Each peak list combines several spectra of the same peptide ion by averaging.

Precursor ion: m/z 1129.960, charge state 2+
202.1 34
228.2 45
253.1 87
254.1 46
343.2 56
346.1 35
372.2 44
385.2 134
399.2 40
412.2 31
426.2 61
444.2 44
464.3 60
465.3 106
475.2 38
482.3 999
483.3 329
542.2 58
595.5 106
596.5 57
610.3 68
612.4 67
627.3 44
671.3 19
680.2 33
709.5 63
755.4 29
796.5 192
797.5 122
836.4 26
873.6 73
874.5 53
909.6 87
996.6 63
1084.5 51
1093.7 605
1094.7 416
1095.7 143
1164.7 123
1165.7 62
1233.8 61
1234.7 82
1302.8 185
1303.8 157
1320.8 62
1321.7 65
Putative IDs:
1) NSS[+79.9663]FGS[+79.9663]TS[+79.9663]SAPSLSNLPPIR, probability 0.30
2) NSS[+79.9663]FGS[+79.9663]T[+79.9663]SSAPSLSNLPPIR, probability 0.15
3) NSS[+79.9663]FGS[+79.9663]TSS[+79.9663]APSLSNLPPIR, probability 0.10
4) NSS[+79.9663]FGST[+79.9663]S[+79.9663]SAPSLSNLPPIR, probability 0.10
5) none of these, probability 0.35
Peaks accounted for for the first candidate: 482.3 is y4 | 1093.7 is y10 | 1094.7 is y10 13C | 483.3 is y4 13C | 796.5 is y7 | 385.2 is y3 | 1164.7 is y11 | 797.5 is y7 13C | 465.3 is y4-NH3 | 595.5 is y5 | 909.6 is y8 | 1234.7 is y12-NH3 | 1321.7 is y13-H3PO4 13C | 709.5 is y6 | 996.6 is y9 | 1320.8 is y13-H3PO4 | 1165.7 is y11 13C | 1233.8 is y12-H2O | 464.3 is y4-H2O | 475.2 is b5-H3PO4 | 202.1 is b2

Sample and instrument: The sample analysed here came from Zea mays. Fragmentation was carried out by HCD. Fragment masses are of low resolution, good to about 0.5 m/z.